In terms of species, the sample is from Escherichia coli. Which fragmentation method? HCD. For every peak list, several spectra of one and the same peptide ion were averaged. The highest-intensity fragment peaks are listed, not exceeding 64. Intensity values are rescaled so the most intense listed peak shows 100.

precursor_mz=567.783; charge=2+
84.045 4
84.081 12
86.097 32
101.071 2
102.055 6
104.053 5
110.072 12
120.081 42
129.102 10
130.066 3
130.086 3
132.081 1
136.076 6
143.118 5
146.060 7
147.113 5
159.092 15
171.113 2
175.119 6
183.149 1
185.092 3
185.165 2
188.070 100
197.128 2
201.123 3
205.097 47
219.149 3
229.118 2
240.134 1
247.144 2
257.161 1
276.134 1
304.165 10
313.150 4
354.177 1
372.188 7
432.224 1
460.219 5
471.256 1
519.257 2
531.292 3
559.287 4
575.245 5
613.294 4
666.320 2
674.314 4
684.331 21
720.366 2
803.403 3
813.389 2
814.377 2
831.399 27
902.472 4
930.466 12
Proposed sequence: KQDPSGAFVW [0.99]
Mods: none | Source protein: Leu/Ile/Val-binding protein (livJ, P0AD96) | Position in protein: 292-301 | Taxon: Escherichia coli
Fragment assignments: 205.097 y1 | 304.165 y2 | 666.320 y6 | 257.161 b2 | 372.188 b3 | 613.294 b6 | 684.331 b7 | 831.399 b8 | 930.466 b9 | 240.134 b2-NH3 | 354.177 b3-H2O | 813.389 b8-H2O | 814.377 b8-NH3 | 803.403 a8 | 902.472 a9 | 185.092 PS internal | 219.149 FV-CO internal | 247.144 FV internal | 276.134 GAF internal | 313.150 PSGA internal | 460.219 PSGAF internal | 559.287 PSGAFV internal | 84.045 imm(Q-NH3) | 84.081 imm(K-NH3) | 101.071 imm(Q) | 120.081 imm(F) | 159.092 imm(W)